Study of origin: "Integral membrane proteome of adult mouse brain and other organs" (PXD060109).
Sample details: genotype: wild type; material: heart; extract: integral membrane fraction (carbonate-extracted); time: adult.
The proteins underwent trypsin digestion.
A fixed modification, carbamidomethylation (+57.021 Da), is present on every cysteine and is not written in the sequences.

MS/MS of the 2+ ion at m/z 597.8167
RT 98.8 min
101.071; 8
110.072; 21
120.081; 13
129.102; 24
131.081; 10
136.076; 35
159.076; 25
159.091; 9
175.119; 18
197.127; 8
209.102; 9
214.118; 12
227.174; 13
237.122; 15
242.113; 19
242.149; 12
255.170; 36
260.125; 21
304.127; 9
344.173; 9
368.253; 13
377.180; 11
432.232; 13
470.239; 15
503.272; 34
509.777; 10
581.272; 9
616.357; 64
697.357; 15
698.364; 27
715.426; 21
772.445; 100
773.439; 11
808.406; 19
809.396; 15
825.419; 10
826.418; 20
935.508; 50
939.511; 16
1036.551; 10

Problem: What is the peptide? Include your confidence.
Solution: TGTYGVLAAWR
Est. probability: 99%

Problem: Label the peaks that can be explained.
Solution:
* 772.445 = y7
* 616.357 = y5
* 935.508 = y8
* 136.076 = imm(Y)
* 503.272 = y4
* 159.076 = b2
* 260.125 = b3
* 715.426 = y6
* 242.113 = b3-H2O
* 175.119 = y1
* 432.232 = y3
* 509.777 = y9-H2O 2+
* 131.081 = a2
* 1036.551 = y9
* 159.091 = imm(W)
* 344.173 = y2-NH3

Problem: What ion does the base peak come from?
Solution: m/z 772.445 corresponds to y7, i.e. the last 7 residues (GVLAAWR), charge 1+.

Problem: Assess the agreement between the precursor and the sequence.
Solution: The theoretical value, m/z 597.8169, yields a relative error of -0.4 ppm.

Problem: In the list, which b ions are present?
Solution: b2 and b3.